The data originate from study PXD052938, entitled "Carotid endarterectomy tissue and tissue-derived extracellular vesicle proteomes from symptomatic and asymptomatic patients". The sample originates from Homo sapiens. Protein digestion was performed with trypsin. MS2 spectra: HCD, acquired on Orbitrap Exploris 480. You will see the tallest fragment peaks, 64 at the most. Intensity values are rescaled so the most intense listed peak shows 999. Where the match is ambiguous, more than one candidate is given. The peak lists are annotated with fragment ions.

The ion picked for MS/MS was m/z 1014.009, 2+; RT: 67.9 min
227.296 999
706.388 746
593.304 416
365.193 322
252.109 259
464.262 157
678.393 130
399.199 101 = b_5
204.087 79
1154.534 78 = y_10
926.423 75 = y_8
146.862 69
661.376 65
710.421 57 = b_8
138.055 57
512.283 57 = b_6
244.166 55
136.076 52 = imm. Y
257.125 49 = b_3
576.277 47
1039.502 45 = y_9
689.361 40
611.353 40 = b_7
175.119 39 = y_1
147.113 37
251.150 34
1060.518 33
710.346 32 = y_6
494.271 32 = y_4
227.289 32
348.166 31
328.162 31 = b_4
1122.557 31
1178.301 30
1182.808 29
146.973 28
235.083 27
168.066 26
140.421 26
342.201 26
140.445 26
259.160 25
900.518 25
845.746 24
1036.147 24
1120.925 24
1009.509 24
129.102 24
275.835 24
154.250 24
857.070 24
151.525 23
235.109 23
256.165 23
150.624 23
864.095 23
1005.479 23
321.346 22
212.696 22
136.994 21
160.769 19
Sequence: GAQAAIVVYDITN(deam)TDTFAR
Match probability: 0.85
Alternatives: something else 0.15
Modifications: deamidation on N13
Elemental formula: C89H139N23O31
Monoisotopic mass: 2026.0007 Da
Backbone bonds with an ion: 12 of 18
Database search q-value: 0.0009
Species: Homo sapiens
Observed mass: 2026.003 Da
Order not shown by the fragments: G1-Q3, T12-N13, T14-D15, T16-A18